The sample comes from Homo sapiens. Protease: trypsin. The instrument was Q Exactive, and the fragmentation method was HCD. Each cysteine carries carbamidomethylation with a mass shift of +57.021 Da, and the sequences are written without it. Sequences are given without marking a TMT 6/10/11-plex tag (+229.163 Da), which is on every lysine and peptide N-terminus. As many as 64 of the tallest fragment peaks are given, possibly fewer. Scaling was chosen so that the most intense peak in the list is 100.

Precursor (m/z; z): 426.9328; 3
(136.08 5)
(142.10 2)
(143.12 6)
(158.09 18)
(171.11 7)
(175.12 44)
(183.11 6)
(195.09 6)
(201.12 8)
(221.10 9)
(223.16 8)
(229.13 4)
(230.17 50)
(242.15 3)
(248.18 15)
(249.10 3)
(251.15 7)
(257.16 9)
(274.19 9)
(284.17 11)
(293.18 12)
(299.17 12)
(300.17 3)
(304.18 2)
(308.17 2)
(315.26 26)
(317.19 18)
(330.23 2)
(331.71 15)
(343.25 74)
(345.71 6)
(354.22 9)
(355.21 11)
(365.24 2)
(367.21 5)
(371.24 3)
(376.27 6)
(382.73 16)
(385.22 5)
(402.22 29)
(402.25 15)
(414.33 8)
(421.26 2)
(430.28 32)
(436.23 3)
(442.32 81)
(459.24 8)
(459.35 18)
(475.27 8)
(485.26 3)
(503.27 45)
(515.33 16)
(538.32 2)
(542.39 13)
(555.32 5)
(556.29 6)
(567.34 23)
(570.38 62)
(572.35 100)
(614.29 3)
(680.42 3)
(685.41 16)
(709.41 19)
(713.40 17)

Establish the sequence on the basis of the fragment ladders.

Precursor m/z = 426.9328, charge = 3+, neutral mass = 1277.777 Da.

Stepping through the y ions from the C-terminus, beginning from water plus a proton (19.018):
y1 175.12: +156.10 = R
y2 274.19: +99.07 = V
y3 402.25: +128.06 = Q
y4 515.33: +113.08 = L/I
y5 572.35: +57.02 = G
y6 709.41: +137.06 = H
Interval from the last y ion to the full peptide (MH+): 569.37 = a gap, not read here

b series read N-terminus first; origin at a proton (1.007):
b1 343.25: +342.24 = L/I with the terminal +229.16
b2 442.32: +99.07 = V
b3 570.38: +128.06 = Q

Record: peptide LVQHGLQVR, matched; mass 1277.777 Da, calculated. The masses do not tell L from I, so that choice is not read from the ladders.

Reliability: very high, 99%
Fragment annotation:
572.35 → y_5
442.32 → b_2
343.25 → b_1
570.38 → b_3
230.17 → tag ion
175.12 → y_1
315.26 → a_1
709.41 → y_6
158.09 → y_1-NH3
515.33 → y_4
382.73 → b_5++
402.25 → y_3
542.39 → a_3
299.17 → internal GLQ
355.21 → y_6++
274.19 → y_2
257.16 → y_2-NH3
354.22 → b_4++
414.33 → a_2
171.11 → internal GL
345.71 → b_4-NH3++
195.09 → internal HG
143.12 → internal GL-CO
385.22 → y_3-NH3
555.32 → y_5-NH3
242.15 → internal LQ
436.23 → internal QHGL
421.26 → p-NH3+++
308.17 → internal HGL
Likely co-fragmented peptide: GDTPLHIAAR (3+, m/z 427.25): y_3 317.19, b_2 402.22, y_4 430.28, b_3 503.27, y_5 567.34, y_6 680.42, b_5 713.40